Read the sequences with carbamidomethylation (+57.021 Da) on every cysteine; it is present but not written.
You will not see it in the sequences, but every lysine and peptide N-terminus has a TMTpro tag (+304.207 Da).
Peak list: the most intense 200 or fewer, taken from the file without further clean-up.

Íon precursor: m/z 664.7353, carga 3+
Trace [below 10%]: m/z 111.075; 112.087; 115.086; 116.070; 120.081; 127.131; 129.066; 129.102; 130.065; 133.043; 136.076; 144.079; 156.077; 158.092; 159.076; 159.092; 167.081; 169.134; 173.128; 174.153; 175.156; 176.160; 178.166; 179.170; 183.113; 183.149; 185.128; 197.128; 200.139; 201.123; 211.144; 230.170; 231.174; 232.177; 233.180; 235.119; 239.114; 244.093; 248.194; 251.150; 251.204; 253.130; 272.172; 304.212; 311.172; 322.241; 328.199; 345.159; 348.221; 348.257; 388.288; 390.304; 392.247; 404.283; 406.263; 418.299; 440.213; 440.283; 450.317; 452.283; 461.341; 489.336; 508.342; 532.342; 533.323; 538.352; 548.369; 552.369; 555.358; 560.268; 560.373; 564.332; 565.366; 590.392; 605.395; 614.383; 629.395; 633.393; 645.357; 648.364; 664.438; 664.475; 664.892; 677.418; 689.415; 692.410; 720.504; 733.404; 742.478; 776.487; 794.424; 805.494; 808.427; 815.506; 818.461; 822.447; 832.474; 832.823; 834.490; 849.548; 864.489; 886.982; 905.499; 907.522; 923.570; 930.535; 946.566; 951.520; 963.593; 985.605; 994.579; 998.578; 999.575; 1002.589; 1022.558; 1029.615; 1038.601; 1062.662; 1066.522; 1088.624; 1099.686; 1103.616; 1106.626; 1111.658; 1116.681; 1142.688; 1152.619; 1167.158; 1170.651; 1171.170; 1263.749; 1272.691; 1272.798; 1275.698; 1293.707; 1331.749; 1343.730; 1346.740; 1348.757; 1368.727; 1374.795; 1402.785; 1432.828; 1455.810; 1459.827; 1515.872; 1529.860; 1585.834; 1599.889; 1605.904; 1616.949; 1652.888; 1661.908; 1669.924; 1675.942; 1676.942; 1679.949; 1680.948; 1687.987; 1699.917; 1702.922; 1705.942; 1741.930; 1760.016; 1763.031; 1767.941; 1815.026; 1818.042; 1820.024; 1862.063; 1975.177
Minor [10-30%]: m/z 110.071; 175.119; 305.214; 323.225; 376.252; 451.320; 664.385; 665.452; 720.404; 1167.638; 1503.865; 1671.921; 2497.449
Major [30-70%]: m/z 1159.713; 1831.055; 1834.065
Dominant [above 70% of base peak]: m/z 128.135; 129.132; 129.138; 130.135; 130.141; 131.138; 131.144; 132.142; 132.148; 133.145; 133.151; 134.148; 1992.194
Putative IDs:
  ALACIPVNELKR - 99%
PTMs: only the fixed ones
Molecular formula: C76[13C]14H156N20[15N]4O23S
Calculated monoisotopic mass: 1991.1847 Da
Matched intensity: 68%
Backbone bonds with an ion: 11 of 11
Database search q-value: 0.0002
Protein match: Peptide-N(4)-(N-acetyl-beta-glucosaminyl)asparagine amidase (Ngly1, Q5XI55)
Protein positions: 191-202
Taxon: Rattus norvegicus
Measured neutral mass: 1991.184 Da
Order taken from the database: none
Assignments:
  175.119 y1
  304.212 y2^2
  720.504 y3
  849.548 y4
  963.593 y5
  1062.662 y6
  1159.713 y7
  1272.798 y8
  1432.828 y9
  1503.865 y10
  1616.949 y11
  376.252 b1
  489.336 b2
  560.373 b3
  720.404 b4
  930.535 b6
  1029.615 b7
  1272.691 b9
  158.092 y1-NH3
  590.392 y2-NH3
  946.566 y5-NH3
  1142.688 y7-NH3
  348.257 a1
  461.341 a2
  692.410 a4
  1992.194 parent
  311.172 PVN internal
  345.159 LAC internal
  440.213 PVNE internal
  985.605 PVNELK internal
  112.087 imm(R-NH3)
  133.043 imm(C(cam))
  305.214 whole tag
  127.131 tag reporter
  128.135 tag reporter
  129.132 tag reporter
  129.138 tag reporter
  130.135 tag reporter
  130.141 tag reporter
  131.138 tag reporter
  131.144 tag reporter
  132.142 tag reporter
  132.148 tag reporter
  133.145 tag reporter
  133.151 tag reporter
  134.148 tag reporter

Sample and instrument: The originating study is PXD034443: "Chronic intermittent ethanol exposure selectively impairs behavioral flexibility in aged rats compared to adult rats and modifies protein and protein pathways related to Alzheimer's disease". The analysed material came from Rattus norvegicus. Sample conditions: material: hippocampus; time: aged (70 weeks old at start); tmt mix: ethanol gavage and water gavage rats; fraction: 16. Proteolysis: trypsin. Which instrument? Q Exactive HF.